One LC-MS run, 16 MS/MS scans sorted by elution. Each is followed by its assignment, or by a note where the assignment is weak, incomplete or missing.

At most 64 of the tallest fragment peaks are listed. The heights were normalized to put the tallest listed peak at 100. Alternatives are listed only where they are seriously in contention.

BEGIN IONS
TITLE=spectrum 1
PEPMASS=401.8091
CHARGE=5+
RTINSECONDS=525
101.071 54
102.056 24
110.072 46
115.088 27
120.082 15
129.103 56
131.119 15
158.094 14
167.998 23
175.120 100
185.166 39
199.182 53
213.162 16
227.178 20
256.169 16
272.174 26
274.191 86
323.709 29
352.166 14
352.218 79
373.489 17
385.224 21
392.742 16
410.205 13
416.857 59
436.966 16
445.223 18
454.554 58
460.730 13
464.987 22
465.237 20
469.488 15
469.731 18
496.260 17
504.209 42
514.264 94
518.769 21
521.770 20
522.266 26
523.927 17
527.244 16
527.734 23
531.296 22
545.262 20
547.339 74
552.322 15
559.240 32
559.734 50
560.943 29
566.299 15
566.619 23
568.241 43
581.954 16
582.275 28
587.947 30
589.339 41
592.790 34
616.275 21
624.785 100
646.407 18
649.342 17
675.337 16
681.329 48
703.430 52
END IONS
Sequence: ILQM(+15.99)HANHREDIQEVR
Confidence in the match: good
Observed mass: 2004.009 Da
Identified fragments: [(175.12, "y_1"), (274.19, "y_2"), (531.30, "y_4"), (227.18, "b_2"), (681.33, "b_11^2+"), (454.55, "b_11^3+"), (158.09, "y_1-17"), (385.22, "y_3-18"), (514.26, "y_4-17"), (675.34, "y_11-17^2+"), (199.18, "a_2"), (101.07, "imm(Q)"), (102.06, "imm(E)"), (110.07, "imm(H)")]

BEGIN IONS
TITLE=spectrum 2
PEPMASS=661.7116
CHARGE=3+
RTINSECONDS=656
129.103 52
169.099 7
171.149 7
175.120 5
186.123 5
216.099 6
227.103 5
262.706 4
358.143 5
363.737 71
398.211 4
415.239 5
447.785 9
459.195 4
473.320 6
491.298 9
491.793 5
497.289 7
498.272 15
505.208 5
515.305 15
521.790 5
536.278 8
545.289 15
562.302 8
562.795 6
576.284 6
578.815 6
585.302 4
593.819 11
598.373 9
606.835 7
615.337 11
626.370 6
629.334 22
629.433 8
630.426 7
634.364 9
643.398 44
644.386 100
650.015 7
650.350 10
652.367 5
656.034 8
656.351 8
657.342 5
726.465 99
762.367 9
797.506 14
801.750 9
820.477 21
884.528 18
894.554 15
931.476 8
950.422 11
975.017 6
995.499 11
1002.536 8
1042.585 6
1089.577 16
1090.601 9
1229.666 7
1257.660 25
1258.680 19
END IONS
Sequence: TNKYRPIESPAPGVVARK
Confidence in the match: good
Observed mass: 1982.113 Da
Identified fragments: [(473.32, "y_4"), (726.47, "y_7"), (363.74, "y_7^2+"), (797.51, "y_8"), (894.55, "y_9"), (447.79, "y_9^2+"), (491.30, "y_10^2+"), (820.48, "y_15^2+"), (884.53, "y_16^2+"), (216.10, "b_2"), (1002.54, "b_8"), (1089.58, "b_9"), (545.29, "b_9^2+"), (593.82, "b_10^2+"), (1257.66, "b_11"), (629.33, "b_11^2+"), (129.10, "y_1-18"), (652.37, "y_13-17^2+"), (536.28, "b_9-18^2+"), (585.30, "b_10-17^2+"), (1229.67, "a_11"), (656.03, "p-17^3+"), (169.10, "int. PA")]

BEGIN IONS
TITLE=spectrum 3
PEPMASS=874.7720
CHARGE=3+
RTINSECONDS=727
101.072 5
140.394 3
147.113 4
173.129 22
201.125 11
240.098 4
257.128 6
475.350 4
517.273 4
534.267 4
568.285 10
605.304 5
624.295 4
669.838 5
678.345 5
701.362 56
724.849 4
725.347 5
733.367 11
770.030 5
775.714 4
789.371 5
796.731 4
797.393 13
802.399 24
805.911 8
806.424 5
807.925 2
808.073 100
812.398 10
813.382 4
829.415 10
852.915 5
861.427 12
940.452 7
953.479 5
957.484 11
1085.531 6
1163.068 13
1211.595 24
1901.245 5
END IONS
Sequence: TVPPEMIKQEQQQQQQPSGGQQK
Confidence in the match: good
Observed mass: 2621.294 Da
Identified fragments: [(147.11, "y_1"), (517.27, "y_5"), (701.36, "y_7"), (829.42, "y_8"), (957.48, "y_9"), (1085.53, "y_10"), (1163.07, "y_20^2+"), (775.71, "y_20^3+"), (1211.60, "y_21^2+"), (201.13, "b_2"), (812.40, "y_8-17"), (940.45, "y_9-17"), (534.27, "y_10-18^2+"), (568.29, "b_10-18^2+"), (173.13, "a_2"), (101.07, "imm(Q)")]

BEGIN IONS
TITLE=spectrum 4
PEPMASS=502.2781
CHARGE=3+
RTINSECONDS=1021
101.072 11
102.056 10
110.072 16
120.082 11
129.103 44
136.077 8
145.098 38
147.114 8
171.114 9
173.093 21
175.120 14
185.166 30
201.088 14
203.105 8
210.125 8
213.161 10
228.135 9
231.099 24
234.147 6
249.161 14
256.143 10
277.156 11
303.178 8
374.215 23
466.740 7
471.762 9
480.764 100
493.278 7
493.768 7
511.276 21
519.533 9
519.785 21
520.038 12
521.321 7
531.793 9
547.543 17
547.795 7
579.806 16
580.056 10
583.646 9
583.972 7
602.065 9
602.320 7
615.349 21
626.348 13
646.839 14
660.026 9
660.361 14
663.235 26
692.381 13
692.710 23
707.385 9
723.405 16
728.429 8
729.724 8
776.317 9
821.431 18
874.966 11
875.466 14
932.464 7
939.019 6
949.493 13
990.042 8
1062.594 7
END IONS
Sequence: VLTEIQNGEFAKR
Confidence in the match: firm
Observed mass: 1503.812 Da
Identified fragments: [(175.12, "y_1"), (521.32, "y_4"), (707.39, "y_6"), (821.43, "y_7"), (949.49, "y_8"), (531.79, "y_9^2+"), (646.84, "y_11^2+"), (213.16, "b_2"), (932.46, "y_8-17"), (466.74, "y_8-17^2+"), (185.17, "a_2"), (101.07, "imm(Q)"), (102.06, "imm(E)"), (120.08, "imm(F)")]

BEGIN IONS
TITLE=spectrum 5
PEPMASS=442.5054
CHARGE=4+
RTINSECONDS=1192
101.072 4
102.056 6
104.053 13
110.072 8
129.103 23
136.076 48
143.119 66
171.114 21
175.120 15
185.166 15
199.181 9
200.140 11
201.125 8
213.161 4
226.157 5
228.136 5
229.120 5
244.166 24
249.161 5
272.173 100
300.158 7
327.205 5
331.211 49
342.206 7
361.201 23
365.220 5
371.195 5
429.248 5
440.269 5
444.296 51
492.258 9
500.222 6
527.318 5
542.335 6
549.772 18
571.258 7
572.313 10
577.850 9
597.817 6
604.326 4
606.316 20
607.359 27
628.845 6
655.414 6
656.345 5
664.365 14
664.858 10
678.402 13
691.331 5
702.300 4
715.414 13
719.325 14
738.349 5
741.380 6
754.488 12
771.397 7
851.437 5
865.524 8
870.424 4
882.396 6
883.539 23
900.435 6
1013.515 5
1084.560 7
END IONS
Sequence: LVNIAIEAYKHRDPK
Confidence in the match: good
Observed mass: 1765.992 Da
Identified fragments: [(244.17, "y_2"), (628.85, "y_10^2+"), (664.37, "y_11^2+"), (213.16, "b_2"), (327.21, "b_3"), (129.10, "y_1-18"), (226.16, "y_2-18"), (185.17, "a_2"), (102.06, "imm(E)"), (110.07, "imm(H)"), (136.08, "imm(Y)")]
Looks chimeric with: MKEMQAYIGVR, charge 3, m/z 442.56; its peaks: y_1 175.12, y_3 331.21, y_4 444.30, y_5 607.36, y_6 678.40, b_6 719.33, b_7 882.40

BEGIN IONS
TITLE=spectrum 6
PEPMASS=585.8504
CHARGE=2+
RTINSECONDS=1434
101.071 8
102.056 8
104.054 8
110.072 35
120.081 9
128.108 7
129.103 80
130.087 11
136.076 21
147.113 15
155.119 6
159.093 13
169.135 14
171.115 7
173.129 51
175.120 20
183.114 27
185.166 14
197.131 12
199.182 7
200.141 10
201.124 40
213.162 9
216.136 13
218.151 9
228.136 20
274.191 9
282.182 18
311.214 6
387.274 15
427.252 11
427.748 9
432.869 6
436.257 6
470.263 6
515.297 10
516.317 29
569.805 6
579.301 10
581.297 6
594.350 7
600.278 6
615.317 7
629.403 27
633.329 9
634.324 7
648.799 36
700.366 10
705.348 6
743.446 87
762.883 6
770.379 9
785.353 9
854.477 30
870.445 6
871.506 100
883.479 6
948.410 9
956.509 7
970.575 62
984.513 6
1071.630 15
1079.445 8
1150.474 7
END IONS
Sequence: VTVQNLEIVR
Confidence in the match: firm
Observed mass: 1169.686 Da
Identified fragments: [(175.12, "y_1"), (274.19, "y_2"), (387.27, "y_3"), (516.32, "y_4"), (629.40, "y_5"), (743.45, "y_6"), (871.51, "y_7"), (436.26, "y_7^2+"), (970.58, "y_8"), (1071.63, "y_9"), (201.12, "b_2"), (854.48, "y_7-17"), (427.25, "y_7-18^2+"), (427.75, "y_7-17^2+"), (183.11, "b_2-18"), (282.18, "b_3-18"), (173.13, "a_2"), (185.17, "int. IV-28"), (200.14, "int. VQ-28"), (213.16, "int. IV"), (228.14, "int. VQ"), (470.26, "int. NLEI"), (101.07, "imm(Q)"), (102.06, "imm(E)")]

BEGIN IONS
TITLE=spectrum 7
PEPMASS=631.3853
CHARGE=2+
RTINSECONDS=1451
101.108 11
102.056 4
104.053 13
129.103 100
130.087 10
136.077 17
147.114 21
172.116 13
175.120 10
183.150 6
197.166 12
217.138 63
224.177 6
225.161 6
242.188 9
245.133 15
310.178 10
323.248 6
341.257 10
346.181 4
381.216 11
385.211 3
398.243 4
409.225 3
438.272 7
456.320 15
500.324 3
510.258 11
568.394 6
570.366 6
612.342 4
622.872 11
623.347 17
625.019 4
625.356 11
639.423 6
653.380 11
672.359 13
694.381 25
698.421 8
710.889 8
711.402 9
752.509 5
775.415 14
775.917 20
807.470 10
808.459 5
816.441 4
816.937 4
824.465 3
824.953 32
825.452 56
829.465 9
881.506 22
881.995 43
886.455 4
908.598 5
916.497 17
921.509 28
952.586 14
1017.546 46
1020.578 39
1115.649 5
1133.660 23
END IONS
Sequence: KLVNIAIEAYK
Confidence in the match: firm
Observed mass: 1260.756 Da
Identified fragments: [(147.11, "y_1"), (310.18, "y_2"), (381.22, "y_3"), (510.26, "y_4"), (623.35, "y_5"), (694.38, "y_6"), (807.47, "y_7"), (921.51, "y_8"), (1020.58, "y_9"), (1133.66, "y_10"), (242.19, "b_2"), (341.26, "b_3"), (639.42, "b_6"), (752.51, "b_7"), (952.59, "b_9"), (1115.65, "b_10"), (129.10, "y_1-18"), (130.09, "y_1-17"), (224.18, "b_2-18"), (225.16, "b_2-17"), (323.25, "b_3-18"), (438.27, "b_4-17"), (101.11, "a_1"), (622.87, "p-17^2+"), (385.21, "int. AIEA"), (398.24, "int. VNIA"), (102.06, "imm(E)"), (136.08, "imm(Y)")]

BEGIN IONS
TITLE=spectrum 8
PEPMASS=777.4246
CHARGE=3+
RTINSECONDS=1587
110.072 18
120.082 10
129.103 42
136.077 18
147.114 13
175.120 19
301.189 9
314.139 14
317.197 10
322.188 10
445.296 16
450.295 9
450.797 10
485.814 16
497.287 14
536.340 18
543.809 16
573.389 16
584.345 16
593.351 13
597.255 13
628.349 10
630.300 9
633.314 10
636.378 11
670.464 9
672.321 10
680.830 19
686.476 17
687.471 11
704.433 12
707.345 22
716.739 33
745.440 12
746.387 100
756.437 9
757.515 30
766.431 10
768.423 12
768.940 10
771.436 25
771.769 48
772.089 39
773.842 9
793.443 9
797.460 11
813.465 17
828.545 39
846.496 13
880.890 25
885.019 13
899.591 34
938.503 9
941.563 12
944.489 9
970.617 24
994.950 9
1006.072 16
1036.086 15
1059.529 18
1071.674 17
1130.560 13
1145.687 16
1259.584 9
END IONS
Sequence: RFEEALPTDAETAAAALKKAAR
Confidence in the match: firm
Observed mass: 2329.252 Da
Identified fragments: [(175.12, "y_1"), (317.20, "y_3"), (445.30, "y_4"), (573.39, "y_5"), (686.48, "y_6"), (757.52, "y_7"), (828.55, "y_8"), (899.59, "y_9"), (450.30, "y_9^2+"), (970.62, "y_10"), (485.81, "y_10^2+"), (1071.67, "y_11"), (536.34, "y_11^2+"), (636.38, "y_13^2+"), (885.02, "y_18^2+"), (633.31, "b_5"), (746.39, "b_6"), (944.49, "b_8"), (1059.53, "b_9"), (1130.56, "b_10"), (1259.58, "b_11"), (630.30, "b_11^2+"), (680.83, "b_12^2+"), (672.32, "b_12-17^2+"), (707.35, "b_13-18^2+"), (771.44, "p-18^3+"), (314.14, "int. PTD"), (120.08, "imm(F)"), (450.80, "y_9^2+ isotope"), (771.77, "p-18^3+ isotope")]

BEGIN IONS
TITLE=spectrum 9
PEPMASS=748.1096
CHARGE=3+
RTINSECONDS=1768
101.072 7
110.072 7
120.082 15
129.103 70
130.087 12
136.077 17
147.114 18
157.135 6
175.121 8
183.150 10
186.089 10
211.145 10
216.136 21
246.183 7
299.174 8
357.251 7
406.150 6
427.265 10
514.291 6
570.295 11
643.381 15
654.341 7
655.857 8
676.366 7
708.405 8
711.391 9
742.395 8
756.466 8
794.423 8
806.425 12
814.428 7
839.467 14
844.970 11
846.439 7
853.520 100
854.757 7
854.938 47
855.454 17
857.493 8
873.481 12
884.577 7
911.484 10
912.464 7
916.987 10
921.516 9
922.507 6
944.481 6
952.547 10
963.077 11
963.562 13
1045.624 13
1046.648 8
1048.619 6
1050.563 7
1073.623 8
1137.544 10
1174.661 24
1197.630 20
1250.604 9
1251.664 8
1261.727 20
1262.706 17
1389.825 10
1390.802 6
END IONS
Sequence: FGLPIRYVVESKPLGTAGPLK
Confidence in the match: good
Observed mass: 2241.307 Da
Identified fragments: [(147.11, "y_1"), (357.25, "y_3"), (643.38, "y_7"), (756.47, "y_8"), (853.52, "y_9"), (427.27, "y_9^2+"), (963.08, "y_18^2+"), (1045.62, "b_9"), (1174.66, "b_10"), (1048.62, "b_20^2+"), (129.10, "y_1-18"), (130.09, "y_1-17"), (120.08, "imm(F)"), (136.08, "imm(Y)")]

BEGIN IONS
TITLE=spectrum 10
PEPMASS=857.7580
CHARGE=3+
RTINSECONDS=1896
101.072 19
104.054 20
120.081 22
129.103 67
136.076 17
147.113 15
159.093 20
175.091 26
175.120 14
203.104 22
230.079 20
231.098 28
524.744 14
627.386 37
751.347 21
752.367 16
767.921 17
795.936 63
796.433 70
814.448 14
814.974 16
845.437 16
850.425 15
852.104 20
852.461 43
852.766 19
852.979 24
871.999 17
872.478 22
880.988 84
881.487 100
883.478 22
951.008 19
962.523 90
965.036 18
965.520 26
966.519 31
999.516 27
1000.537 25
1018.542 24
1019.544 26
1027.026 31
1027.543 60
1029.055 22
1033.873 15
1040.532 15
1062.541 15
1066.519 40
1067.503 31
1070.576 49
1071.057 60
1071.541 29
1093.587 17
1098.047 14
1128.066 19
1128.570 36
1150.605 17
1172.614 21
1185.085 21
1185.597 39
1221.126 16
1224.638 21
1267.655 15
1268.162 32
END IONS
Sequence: MANDSEYGLGGAVWTKDINRAFR
Confidence in the match: good
Observed mass: 2570.252 Da
Identified fragments: [(175.12, "y_1"), (795.94, "y_14^2+"), (852.46, "y_15^2+"), (880.99, "y_16^2+"), (962.52, "y_17^2+"), (1027.03, "y_18^2+"), (1128.07, "y_20^2+"), (1185.09, "y_21^2+"), (872.48, "y_16-17^2+"), (175.09, "a_2"), (104.05, "imm(M)"), (120.08, "imm(F)"), (136.08, "imm(Y)"), (159.09, "imm(W)"), (796.43, "y_14^2+ isotope"), (881.49, "y_16^2+ isotope"), (1128.57, "y_20^2+ isotope")]

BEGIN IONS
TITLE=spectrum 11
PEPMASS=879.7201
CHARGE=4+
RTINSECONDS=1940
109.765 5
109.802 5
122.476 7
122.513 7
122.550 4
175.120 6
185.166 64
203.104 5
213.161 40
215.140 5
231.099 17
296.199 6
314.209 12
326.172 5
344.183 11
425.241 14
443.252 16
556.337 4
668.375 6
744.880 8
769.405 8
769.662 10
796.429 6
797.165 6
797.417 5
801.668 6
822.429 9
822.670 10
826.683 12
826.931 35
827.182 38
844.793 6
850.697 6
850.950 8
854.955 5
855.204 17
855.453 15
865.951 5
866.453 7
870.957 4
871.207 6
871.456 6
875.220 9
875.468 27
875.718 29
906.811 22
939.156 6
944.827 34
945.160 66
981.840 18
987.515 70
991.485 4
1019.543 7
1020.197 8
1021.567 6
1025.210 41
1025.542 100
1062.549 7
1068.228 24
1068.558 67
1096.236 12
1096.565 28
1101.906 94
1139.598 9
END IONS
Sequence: VLTEIQNGEFAKRWLLENQVNRPAFNAMAR
Confidence in the match: good
Observed mass: 3514.851 Da
Identified fragments: [(175.12, "y_1"), (744.88, "y_13^2+"), (865.95, "y_15^2+"), (844.79, "y_21^3+"), (906.81, "y_23^3+"), (944.83, "y_24^3+"), (987.52, "y_25^3+"), (1025.21, "y_26^3+"), (1068.23, "y_27^3+"), (1101.91, "y_28^3+"), (826.68, "y_28^4+"), (1139.60, "y_29^3+"), (854.96, "y_29^4+"), (213.16, "b_2"), (314.21, "b_3"), (443.25, "b_4"), (556.34, "b_5"), (855.45, "b_8"), (296.20, "b_3-18"), (425.24, "b_4-18"), (185.17, "a_2"), (875.22, "p-18^4+"), (875.47, "p-17^4+"), (203.10, "int. TE-28"), (215.14, "int. LT"), (231.10, "int. TE"), (326.17, "int. LTE-18"), (344.18, "int. LTE"), (826.93, "y_28^4+ isotope"), (827.18, "y_28^4+ 2nd isotope"), (855.20, "y_29^4+ isotope"), (866.45, "y_15^2+ isotope"), (875.72, "p-17^4+ isotope"), (945.16, "y_24^3+ isotope"), (1025.54, "y_26^3+ isotope"), (1068.56, "y_27^3+ isotope")]

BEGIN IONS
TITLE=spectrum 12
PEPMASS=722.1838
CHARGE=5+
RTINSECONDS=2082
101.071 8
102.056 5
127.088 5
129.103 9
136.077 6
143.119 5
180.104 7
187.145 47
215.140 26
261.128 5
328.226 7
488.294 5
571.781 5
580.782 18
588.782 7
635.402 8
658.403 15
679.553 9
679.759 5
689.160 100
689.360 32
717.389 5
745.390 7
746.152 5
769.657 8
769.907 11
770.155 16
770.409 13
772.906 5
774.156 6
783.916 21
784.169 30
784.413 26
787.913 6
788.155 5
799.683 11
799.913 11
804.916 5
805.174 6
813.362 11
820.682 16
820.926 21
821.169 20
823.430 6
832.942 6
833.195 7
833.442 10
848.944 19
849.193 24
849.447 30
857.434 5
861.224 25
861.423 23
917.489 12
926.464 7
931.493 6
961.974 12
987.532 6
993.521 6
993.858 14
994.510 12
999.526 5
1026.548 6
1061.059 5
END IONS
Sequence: TILM(+15.99)GPPGAGKGTQAAVLVDRFHIPHISTGDMFR
Confidence in the match: tentative
Observed mass: 3605.883 Da
Identified fragments: [(813.36, "y_7"), (580.78, "y_10^2+"), (857.43, "y_14^2+"), (993.52, "y_28^3+"), (215.14, "b_2"), (328.23, "b_3"), (783.92, "b_17^2+"), (571.78, "y_10-18^2+"), (187.15, "a_2"), (101.07, "imm(Q)"), (784.41, "b_17^2+ isotope"), (993.86, "y_28^3+ isotope")]

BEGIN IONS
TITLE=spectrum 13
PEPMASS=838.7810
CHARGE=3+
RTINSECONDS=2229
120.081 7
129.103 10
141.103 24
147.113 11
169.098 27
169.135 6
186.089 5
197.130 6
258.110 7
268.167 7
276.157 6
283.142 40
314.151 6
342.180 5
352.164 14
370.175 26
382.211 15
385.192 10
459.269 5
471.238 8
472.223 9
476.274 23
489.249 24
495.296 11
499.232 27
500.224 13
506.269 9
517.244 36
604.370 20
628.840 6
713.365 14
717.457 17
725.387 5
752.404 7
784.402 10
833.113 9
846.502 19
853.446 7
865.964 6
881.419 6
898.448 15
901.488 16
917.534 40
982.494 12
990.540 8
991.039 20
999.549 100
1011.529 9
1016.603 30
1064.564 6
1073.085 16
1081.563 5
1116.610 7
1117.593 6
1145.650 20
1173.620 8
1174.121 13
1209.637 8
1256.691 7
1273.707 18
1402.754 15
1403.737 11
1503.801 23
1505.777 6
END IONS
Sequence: PANSFPVANLTEQEVAEIKSLEK
Confidence in the match: firm
Observed mass: 2513.321 Da
Identified fragments: [(147.11, "y_1"), (276.16, "y_2"), (476.27, "y_4"), (604.37, "y_5"), (717.46, "y_6"), (846.50, "y_7"), (917.53, "y_8"), (459.27, "y_8^2+"), (1016.60, "y_9"), (1145.65, "y_10"), (1273.71, "y_11"), (1402.75, "y_12"), (1503.80, "y_13"), (752.40, "y_13^2+"), (865.96, "y_15^2+"), (901.49, "y_16^2+"), (999.55, "y_18^2+"), (1073.09, "y_19^2+"), (1116.61, "y_20^2+"), (1173.62, "y_21^2+"), (169.10, "b_2"), (283.14, "b_3"), (370.18, "b_4"), (517.24, "b_5"), (713.37, "b_7"), (784.40, "b_8"), (898.45, "b_9"), (1011.53, "b_10"), (129.10, "y_1-18"), (1256.69, "y_11-17"), (628.84, "y_11-17^2+"), (990.54, "y_18-18^2+"), (991.04, "y_18-17^2+"), (1064.56, "y_19-17^2+"), (352.16, "b_4-18"), (499.23, "b_5-18"), (881.42, "b_9-17"), (141.10, "a_2"), (342.18, "a_4"), (489.25, "a_5"), (833.11, "p-17^3+"), (169.14, "int. PV-28"), (186.09, "int. AN"), (197.13, "int. PV"), (258.11, "int. EQ"), (268.17, "int. PVA"), (382.21, "int. PVAN"), (495.30, "int. PVANL"), (120.08, "imm(F)"), (1174.12, "y_21^2+ isotope")]

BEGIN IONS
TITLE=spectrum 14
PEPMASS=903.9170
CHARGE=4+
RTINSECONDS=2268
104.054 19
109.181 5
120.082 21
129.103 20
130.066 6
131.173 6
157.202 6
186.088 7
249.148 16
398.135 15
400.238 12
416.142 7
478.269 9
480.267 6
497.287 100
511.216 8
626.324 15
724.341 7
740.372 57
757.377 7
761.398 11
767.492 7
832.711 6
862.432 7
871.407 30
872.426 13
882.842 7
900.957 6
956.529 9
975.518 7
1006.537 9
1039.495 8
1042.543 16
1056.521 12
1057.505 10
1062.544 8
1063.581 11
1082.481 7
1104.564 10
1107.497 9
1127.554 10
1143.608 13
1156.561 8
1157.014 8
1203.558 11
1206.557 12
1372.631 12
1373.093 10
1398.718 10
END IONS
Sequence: EGNDLWNEMKESGVIDKMSM(+15.99)VFGQMNEPPGAR
Confidence in the match: tentative
Competing matches: EGNDLWNEM(+15.99)KESGVIDKMSMVFGQMNEPPGAR [speculative]; EGNDLWNEMKESGVIDKM(+15.99)SMVFGQMNEPPGAR [speculative]
Localization is not certain.
Observed mass: 3611.639 Da
Identified fragments (top candidate): [(400.24, "y_4"), (497.29, "y_5"), (249.15, "y_5^2+"), (626.32, "y_6"), (740.37, "y_7"), (871.41, "y_8"), (1203.56, "y_11"), (416.14, "b_4"), (1082.48, "b_19^2+"), (398.14, "b_4-18"), (511.22, "b_5-18"), (186.09, "int. GQ"), (104.05, "imm(M)"), (120.08, "imm(F)")]

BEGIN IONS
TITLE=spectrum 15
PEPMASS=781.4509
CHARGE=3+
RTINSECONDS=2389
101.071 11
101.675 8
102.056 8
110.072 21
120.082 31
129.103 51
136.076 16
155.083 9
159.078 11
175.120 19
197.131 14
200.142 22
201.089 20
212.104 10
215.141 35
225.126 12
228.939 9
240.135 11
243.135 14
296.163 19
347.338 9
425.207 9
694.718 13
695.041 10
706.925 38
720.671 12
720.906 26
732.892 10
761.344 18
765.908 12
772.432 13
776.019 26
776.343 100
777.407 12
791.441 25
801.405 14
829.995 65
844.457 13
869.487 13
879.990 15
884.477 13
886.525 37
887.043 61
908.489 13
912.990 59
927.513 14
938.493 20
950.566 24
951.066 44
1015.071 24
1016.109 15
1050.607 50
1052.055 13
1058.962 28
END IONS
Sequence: EIAEQLVFPVLVRPSYVIGGR
Confidence in the match: good
Observed mass: 2341.331 Da
Identified fragments: [(175.12, "y_1"), (706.93, "y_13^2+"), (830.00, "y_15^2+"), (950.57, "y_17^2+"), (1050.61, "y_19^2+"), (243.14, "b_2"), (225.13, "b_2-18"), (296.16, "b_3-18"), (425.21, "b_4-18"), (102.06, "a_1"), (215.14, "a_2"), (101.07, "imm(Q)"), (120.08, "imm(F)"), (136.08, "imm(Y)"), (951.07, "y_17^2+ isotope")]

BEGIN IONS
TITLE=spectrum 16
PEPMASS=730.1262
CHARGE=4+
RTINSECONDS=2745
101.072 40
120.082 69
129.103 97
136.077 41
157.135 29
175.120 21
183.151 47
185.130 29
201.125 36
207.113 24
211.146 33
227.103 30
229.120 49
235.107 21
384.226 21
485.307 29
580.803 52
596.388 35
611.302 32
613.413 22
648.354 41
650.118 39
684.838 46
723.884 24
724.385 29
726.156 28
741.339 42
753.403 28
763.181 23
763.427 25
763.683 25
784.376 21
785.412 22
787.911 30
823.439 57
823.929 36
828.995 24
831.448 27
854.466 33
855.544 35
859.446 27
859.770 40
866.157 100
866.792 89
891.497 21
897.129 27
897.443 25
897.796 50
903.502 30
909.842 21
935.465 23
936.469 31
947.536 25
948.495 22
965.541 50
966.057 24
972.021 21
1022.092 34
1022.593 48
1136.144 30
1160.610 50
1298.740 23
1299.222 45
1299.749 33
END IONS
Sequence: LDLASYRELAAFAQFGSDLDKMTQAR
Confidence in the match: good
Observed mass: 2916.476 Da
Identified fragments: [(175.12, "y_1"), (611.30, "y_11^2+"), (684.84, "y_12^2+"), (784.38, "y_14^2+"), (897.13, "y_24^3+"), (935.47, "y_25^3+"), (229.12, "b_2"), (948.50, "b_8"), (201.13, "a_2"), (101.07, "imm(Q)"), (120.08, "imm(F)"), (136.08, "imm(Y)")]

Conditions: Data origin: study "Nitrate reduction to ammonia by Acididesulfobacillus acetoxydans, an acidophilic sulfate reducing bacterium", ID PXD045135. The sample comes from Acididesulfobacillus acetoxydans. Digest: trypsin. Fragmentation: HCD; instrument: Orbitrap Exploris 480.